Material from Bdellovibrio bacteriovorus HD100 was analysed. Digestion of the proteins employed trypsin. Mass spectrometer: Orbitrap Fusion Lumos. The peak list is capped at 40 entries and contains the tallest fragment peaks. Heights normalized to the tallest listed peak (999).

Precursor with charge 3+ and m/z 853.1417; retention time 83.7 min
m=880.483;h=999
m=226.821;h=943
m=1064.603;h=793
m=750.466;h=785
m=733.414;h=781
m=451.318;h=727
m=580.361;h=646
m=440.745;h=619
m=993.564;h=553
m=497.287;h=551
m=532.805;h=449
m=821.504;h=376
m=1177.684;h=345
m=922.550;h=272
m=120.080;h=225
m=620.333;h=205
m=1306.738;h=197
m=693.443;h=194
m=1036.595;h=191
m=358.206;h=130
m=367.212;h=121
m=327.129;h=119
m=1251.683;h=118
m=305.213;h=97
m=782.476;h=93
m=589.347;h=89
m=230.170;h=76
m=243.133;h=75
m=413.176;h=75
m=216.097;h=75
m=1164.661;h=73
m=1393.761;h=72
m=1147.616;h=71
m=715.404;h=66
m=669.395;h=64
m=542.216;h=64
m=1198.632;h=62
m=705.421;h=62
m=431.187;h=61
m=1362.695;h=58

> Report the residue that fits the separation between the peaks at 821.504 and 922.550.
Taking the difference yields 101.046, in agreement with threonine (T), residue mass 101.048.

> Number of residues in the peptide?
Number of residues: 19.

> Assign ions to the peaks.
y1 = 451.318, y2 = 580.361, y3 = 693.443, y4 = 750.466, y5 = 821.504, y6 = 922.550, y7 = 1036.595, y8 = 1164.661, y9 = 1251.683, b4 = 620.333, b5 = 733.414, b6 = 880.483, b7 = 993.564, b8 = 1064.603, b9 = 1177.684, b10 = 1306.738, b11 = 1393.761, y8-NH3 = 1147.616, b5-H2O = 715.404, a5 = 705.421, int SQ = 216.097, int IE = 243.133, int SQNT = 431.187, imm(F) = 120.080, cleaved tag = 305.213

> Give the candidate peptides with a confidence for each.
(+304.21)-NGGSLFLAIESQNTAGLEK(+304.21) - 99%

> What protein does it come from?
ABC-type transport system involved in gliding motility (gldG, Q6MP41), residues 289 to 307.

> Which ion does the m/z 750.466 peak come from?
The peak at m/z 750.466 belongs to y4, i.e. the last 4 residues (GLEK), charge 1+.

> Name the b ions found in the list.
b4, b5, b6, b7, b8, b9, b10 and b11.

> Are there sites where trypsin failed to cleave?
Missed cleavages: none.